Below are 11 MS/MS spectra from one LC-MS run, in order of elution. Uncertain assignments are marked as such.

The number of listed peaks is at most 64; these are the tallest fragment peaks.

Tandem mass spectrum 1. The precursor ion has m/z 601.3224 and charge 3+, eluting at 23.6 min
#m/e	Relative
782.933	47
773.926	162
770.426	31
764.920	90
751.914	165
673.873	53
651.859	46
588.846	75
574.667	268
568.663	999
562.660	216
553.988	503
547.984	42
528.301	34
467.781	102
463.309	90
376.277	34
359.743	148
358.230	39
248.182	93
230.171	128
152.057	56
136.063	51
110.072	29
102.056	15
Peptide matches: {"(+229.16)-QTS(+79.97)IETDRVSK(+229.16)": 0.70, "(+229.16)-QT(+79.97)SIETDRVSK(+229.16)": 0.25}
The site of the modification is ambiguous.
Ions assigned (first sequence): {"568.66": "parent-H3PO4+++", "359.74": "y4++", "230.17": "cleaved tag", "467.78": "y6++", "463.31": "y2+", "588.85": "y8++", "358.23": "b1+", "528.30": "b3-H3PO4+", "376.28": "y1+", "770.43": "b5-H3PO4+", "102.06": "immonium E"}

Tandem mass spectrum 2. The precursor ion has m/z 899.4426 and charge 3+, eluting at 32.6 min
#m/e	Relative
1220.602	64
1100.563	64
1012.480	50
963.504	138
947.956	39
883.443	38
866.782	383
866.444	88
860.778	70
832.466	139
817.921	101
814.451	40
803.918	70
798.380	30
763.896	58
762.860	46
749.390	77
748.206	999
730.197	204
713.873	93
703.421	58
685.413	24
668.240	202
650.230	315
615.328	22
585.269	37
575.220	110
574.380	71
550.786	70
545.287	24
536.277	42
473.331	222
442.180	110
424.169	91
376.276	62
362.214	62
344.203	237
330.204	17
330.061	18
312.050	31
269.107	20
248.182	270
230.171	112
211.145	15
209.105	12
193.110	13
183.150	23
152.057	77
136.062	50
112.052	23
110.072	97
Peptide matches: {"[+229.1629]-C[+58.0055]RS[+79.9663]VELDLNQAHMEETPK[+229.1629]": 0.90}
Ions assigned: {"866.78": "parent-H3PO4+++", "473.33": "y2+", "832.47": "y5+", "963.50": "y6+", "230.17": "cleaved tag", "110.07": "immonium H", "574.38": "y3+", "550.79": "y7++", "1100.56": "y7+", "376.28": "y1+", "703.42": "y4+", "763.90": "y11++", "814.45": "y5-H2O+", "685.41": "y4-H2O+"}

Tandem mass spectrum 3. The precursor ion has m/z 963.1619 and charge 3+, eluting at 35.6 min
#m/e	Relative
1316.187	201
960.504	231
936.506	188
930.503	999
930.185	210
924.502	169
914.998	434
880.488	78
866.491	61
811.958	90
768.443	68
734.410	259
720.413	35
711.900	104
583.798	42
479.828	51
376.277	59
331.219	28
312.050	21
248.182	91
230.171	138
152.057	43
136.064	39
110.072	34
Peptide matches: {"[+229.1629]-TFLESK[+229.1629]EELSHS[+79.9663]PEPC[+58.0055]TK[+229.1629]": 0.85, "none of these": 0.15}
Ions assigned: {"930.50": "parent-H3PO4+++", "915.00": "b12-H3PO4++", "230.17": "cleaved tag", "711.90": "b8++", "811.96": "b10++", "880.49": "b11++", "768.44": "b9++", "376.28": "y1+", "720.41": "b4+", "110.07": "immonium H", "331.22": "b1+"}

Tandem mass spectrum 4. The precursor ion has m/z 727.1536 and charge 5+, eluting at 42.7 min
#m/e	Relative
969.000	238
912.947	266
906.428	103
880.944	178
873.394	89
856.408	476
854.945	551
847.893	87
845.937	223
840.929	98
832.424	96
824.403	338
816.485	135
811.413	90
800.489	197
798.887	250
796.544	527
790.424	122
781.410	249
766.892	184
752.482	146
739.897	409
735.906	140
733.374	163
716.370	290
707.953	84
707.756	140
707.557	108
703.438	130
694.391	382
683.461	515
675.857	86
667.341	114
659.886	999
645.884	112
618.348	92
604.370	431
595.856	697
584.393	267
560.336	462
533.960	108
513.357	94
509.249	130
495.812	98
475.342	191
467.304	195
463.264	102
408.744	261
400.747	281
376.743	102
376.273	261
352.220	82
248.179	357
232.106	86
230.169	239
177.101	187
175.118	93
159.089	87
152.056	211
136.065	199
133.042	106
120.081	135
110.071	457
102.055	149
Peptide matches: {"[+229.1629]-LGLAVIHGEAQC[+58.0055]TELDMDDGRHS[+79.9663]PPM[+15.9949]VK[+229.1629]": 0.70, "[+229.1629]-LGLAVIHGEAQC[+58.0055]TELDMDDGRH[+15.9949]S[+79.9663]PPMVK[+229.1629]": 0.15, "none of these": 0.15}
The site of the modification is ambiguous.
Ions assigned (first sequence): {"659.89": "b11++", "595.86": "b10++", "796.54": "b6+", "683.46": "b5+", "856.41": "y13-H3PO4++", "560.34": "b9++", "110.07": "immonium H", "604.37": "y3-H2O+", "584.39": "b4+", "912.95": "y14-H3PO4++", "376.27": "y1+", "408.74": "y5++", "798.89": "y12-H3PO4++", "230.17": "cleaved tag", "467.30": "b7++", "475.34": "y2+", "733.37": "y11-H3PO4++", "102.06": "immonium E", "752.48": "y5-CH4SO+", "707.76": "parent-H3PO4^5 isotope", "816.49": "y5+", "707.56": "parent-H3PO4^5", "376.74": "y5-CH4SO++", "495.81": "b8++", "513.36": "b3+", "618.35": "y9-H3PO4++", "675.86": "y10-H3PO4++", "707.95": "parent-H3PO4^5 2nd isotope"}

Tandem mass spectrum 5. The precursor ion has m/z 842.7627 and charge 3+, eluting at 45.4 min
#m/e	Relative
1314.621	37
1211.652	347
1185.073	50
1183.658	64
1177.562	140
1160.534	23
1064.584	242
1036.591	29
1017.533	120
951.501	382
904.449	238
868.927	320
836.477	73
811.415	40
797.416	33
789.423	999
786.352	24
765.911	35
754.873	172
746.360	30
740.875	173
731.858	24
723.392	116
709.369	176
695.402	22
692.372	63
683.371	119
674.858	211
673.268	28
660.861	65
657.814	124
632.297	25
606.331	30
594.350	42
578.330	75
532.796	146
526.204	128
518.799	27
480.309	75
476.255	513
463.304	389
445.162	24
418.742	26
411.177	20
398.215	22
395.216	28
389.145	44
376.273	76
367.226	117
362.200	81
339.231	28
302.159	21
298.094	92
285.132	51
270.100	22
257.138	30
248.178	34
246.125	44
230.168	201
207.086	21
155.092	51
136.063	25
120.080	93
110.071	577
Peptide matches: {"[+229.1629]-HLNEIDLFHC[+58.0055]IDPNDSK[+229.1629]": 0.90}
Ions assigned: {"789.42": "y5+", "110.07": "immonium H", "476.26": "b6++", "463.30": "y2+", "951.50": "b6+", "1211.65": "b8+", "1064.58": "b7+", "904.45": "y6+", "674.86": "b9++", "230.17": "cleaved tag", "532.80": "b7++", "1017.53": "y7+", "367.23": "b1+", "723.39": "b4+", "120.08": "immonium F", "362.20": "b4++", "376.27": "y1+", "578.33": "y3+", "480.31": "b2+", "836.48": "b5+", "1183.66": "a8+", "692.37": "y4+", "285.13": "int(FH)", "594.35": "b3+", "606.33": "b8++", "257.14": "int(FH-CO)", "746.36": "b10-H2O++", "1036.59": "a7+", "395.22": "y5++", "339.23": "a1+", "418.74": "b5++", "1160.53": "y8-H2O+", "695.40": "a4+", "398.22": "int(LFH)"}

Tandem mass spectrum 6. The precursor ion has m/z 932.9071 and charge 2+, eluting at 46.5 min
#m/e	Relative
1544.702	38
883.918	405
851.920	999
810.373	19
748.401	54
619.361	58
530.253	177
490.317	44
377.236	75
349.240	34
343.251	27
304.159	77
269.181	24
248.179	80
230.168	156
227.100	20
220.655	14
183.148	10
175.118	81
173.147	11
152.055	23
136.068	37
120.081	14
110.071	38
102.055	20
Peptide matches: {"(+229.16)-FLEESVSM(+15.99)S(+79.97)PEER": 0.70, "(+229.16)-FLEES(+79.97)VSM(+15.99)SPEER": 0.15, "(+229.16)-FLEESVS(+79.97)M(+15.99)SPEER": 0.10}
The site of the modification is ambiguous.
Ions assigned (first sequence): {"883.92": "parent-H3PO4++", "530.25": "y4+", "230.17": "cleaved tag", "175.12": "y1+", "304.16": "y2+", "377.24": "b1+", "619.36": "b3+", "748.40": "b4+", "490.32": "b2+", "349.24": "a1+", "102.06": "immonium E", "227.10": "int(PE)", "120.08": "immonium F"}

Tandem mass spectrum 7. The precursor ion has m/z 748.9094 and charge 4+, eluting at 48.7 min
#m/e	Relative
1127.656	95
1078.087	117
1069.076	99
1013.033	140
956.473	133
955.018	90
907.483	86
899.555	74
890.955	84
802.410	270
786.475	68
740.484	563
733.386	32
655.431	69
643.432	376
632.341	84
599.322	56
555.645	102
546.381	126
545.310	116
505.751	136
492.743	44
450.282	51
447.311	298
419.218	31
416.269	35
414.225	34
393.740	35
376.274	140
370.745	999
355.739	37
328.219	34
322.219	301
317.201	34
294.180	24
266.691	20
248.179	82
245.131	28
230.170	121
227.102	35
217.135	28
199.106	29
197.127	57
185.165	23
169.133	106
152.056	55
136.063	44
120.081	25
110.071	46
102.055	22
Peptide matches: {"(+229.16)-SVESTS(+79.97)PEPSK(+229.16)IMLVEPPVAK(+229.16)": 0.90, "(+229.16)-SVESTSPEPS(+79.97)K(+229.16)IMLVEPPVAK(+229.16)": 0.05}
The site of the modification is ambiguous.
PTMs: a TMT 6/10/11-plex tag on the N-terminus, phosphorylation on S6, a TMT 6/10/11-plex tag on K11 and a TMT 6/10/11-plex tag on K21 | Bond coverage: 12 of 20 | Order taken from the database: S6-I12, L14-E16
Ions assigned (first sequence): {"370.75": "y5++", "740.48": "y5+", "643.43": "y4+", "322.22": "y4++", "447.31": "y2+", "802.41": "b6-H3PO4+", "376.27": "y1+", "956.47": "b13++", "546.38": "y3+", "230.17": "cleaved tag", "1078.09": "b16-H3PO4++", "545.31": "b3+", "169.13": "int(PV-CO)", "907.48": "b13-H3PO4++", "890.96": "b12++", "632.34": "b4+", "899.56": "int(PSK(+229.16)IML)", "655.43": "int(PSK(+229.16)I)", "786.48": "int(PSK(+229.16)IM)", "197.13": "int(PV)", "416.27": "b2+", "227.10": "int(PE)", "317.20": "b1+", "733.39": "b5+", "199.11": "int(PE-CO)", "217.14": "int(IM-CO)", "245.13": "int(IM)", "294.18": "int(PPV)", "102.06": "immonium E"}

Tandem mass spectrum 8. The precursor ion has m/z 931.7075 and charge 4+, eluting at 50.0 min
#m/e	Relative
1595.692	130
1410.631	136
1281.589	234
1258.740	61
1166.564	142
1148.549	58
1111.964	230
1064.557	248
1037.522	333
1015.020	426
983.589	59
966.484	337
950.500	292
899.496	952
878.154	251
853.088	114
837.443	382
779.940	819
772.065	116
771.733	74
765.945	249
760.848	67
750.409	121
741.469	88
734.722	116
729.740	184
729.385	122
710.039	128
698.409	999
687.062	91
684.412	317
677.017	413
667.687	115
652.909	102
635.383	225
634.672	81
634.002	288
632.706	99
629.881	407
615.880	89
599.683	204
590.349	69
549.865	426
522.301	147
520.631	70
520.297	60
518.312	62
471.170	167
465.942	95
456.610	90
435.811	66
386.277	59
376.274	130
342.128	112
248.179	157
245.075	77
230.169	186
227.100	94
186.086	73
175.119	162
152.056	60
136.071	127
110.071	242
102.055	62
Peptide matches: {"[+229.1629]-K[+229.1629]ALVLDC[+58.0055]HYPEDEVGQEDEAESDIFSIR": 0.90}
Ions assigned: {"549.87": "b6++", "837.44": "y7+", "966.48": "y8+", "1037.52": "y9+", "110.07": "immonium H", "1281.59": "y11+", "635.38": "y5+", "230.17": "cleaved tag", "471.17": "int(PEDE)", "175.12": "y1+", "522.30": "y4+", "1166.56": "y10+", "1410.63": "y12+", "750.41": "y6+", "772.07": "b16+++", "342.13": "int(PED)", "760.85": "y13-H2O++", "435.81": "b4++", "102.06": "immonium E", "386.28": "b3++", "1148.55": "y10-H2O+"}

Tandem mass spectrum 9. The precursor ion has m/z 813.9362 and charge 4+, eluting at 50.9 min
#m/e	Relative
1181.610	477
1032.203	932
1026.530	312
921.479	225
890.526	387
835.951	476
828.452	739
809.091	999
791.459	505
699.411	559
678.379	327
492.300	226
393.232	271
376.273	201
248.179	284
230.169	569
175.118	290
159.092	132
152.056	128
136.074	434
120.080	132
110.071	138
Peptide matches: {"[+229.1629]-YVWLVYEQDRPLK[+229.1629]C[+58.0055]DEPILSNR": 0.90}
Ions assigned: {"809.09": "b15+++", "828.45": "y7+", "230.17": "cleaved tag", "699.41": "y6+", "791.46": "b4+", "136.07": "immonium Y", "890.53": "b5+", "678.38": "b3+", "175.12": "y1+", "393.23": "b1+", "492.30": "b2+", "159.09": "immonium W"}

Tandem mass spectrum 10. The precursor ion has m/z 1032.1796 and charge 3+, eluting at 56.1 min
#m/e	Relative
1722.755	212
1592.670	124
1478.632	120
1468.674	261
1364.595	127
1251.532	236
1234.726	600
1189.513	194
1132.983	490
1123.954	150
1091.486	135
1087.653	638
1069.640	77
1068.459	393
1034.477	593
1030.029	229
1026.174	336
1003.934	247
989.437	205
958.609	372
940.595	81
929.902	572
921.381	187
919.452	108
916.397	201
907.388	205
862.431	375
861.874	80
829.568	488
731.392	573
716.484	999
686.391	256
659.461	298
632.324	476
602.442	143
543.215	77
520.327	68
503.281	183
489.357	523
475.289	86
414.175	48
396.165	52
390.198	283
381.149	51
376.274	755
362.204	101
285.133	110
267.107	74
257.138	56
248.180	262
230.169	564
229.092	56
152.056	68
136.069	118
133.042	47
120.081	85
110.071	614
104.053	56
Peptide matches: {"[+229.1629]-C[+58.0055]IEVMGDGC[+58.0055]LNNEHFEELGGILK[+229.1629]": 0.90}
Ions assigned: {"716.48": "y5+", "376.27": "y1+", "1087.65": "y8+", "110.07": "immonium H", "1234.73": "y9+", "230.17": "cleaved tag", "489.36": "y2+", "829.57": "y6+", "958.61": "y7+", "659.46": "y4+", "686.39": "y10++", "602.44": "y3+", "285.13": "int(HF)", "120.08": "immonium F", "940.60": "y7-H2O+", "543.22": "int(EHFE)", "1069.64": "y8-H2O+", "267.11": "int(EH)", "229.09": "int(NN)", "104.05": "immonium M", "257.14": "int(HF-CO)", "396.17": "int(EHF-H2O)", "381.15": "int(NEH)", "414.18": "int(EHF)"}

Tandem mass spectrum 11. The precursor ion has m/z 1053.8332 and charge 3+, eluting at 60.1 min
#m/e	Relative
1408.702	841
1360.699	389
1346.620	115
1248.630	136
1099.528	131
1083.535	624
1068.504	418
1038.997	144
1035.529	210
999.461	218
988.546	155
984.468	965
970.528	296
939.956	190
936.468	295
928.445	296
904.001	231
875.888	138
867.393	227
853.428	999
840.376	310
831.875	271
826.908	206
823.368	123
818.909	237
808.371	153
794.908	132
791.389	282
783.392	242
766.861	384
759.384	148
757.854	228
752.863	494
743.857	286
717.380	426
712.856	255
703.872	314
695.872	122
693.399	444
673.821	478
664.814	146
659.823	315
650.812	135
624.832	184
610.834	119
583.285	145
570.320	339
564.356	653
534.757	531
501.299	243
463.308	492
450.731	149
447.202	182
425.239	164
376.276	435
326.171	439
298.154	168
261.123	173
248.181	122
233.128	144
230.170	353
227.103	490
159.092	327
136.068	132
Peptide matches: {"[+229.1629]-RDS[+79.9663]FIGTPYWM[+15.9949]APEVVMC[+58.0055]ETSK[+229.1629]": 0.55, "[+229.1629]-RDSFIGT[+79.9663]PYWM[+15.9949]APEVVMC[+58.0055]ETSK[+229.1629]": 0.35}
The site of the modification is ambiguous.
Ions assigned (first sequence): {"564.36": "y3+", "534.76": "b7-H2O++", "463.31": "y2+", "227.10": "int(PE)", "673.82": "b9++", "693.40": "y4+", "326.17": "int(PEV)", "376.28": "y1+", "1068.50": "b7-H2O+", "766.86": "b10++", "230.17": "cleaved tag", "570.32": "b3-H3PO4+", "159.09": "immonium W", "840.38": "b11++", "928.45": "b5+", "791.39": "b11-H3PO4++", "501.30": "b2+", "757.85": "b10-H2O++", "826.91": "b12-H3PO4++", "939.96": "b14-H3PO4++", "624.83": "b9-H3PO4++", "447.20": "int(PYW)", "261.12": "int(PY)", "425.24": "int(PEVV)", "988.55": "b7-H3PO4+", "664.81": "b9-H2O++", "583.29": "b8-H2O++", "233.13": "int(PY-CO)"}

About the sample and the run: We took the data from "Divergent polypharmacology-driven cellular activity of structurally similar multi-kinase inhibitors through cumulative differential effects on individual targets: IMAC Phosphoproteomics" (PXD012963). Origin (species): Homo sapiens. The study compares two structurally related multi-kinase inhibitors, foretinib and cabozantinib, in lung cancer cells to explain their different anticancer activity. This dataset holds IMAC phosphoproteomics of H1155 cells treated with either drug or DMSO in duplicate, with all six samples combined in one TMT 6-plex pool and split into fractions. H1155 cells treated 3 h with 1 µM drug or DMSO; TMT 6-plex labelling, basic pH reversed-phase fractionation into 12 fractions, IMAC phosphopeptide enrichment; nano C18 LC, 120 min gradient, Q Exactive Plus data-dependent MS/MS. The protease used was trypsin.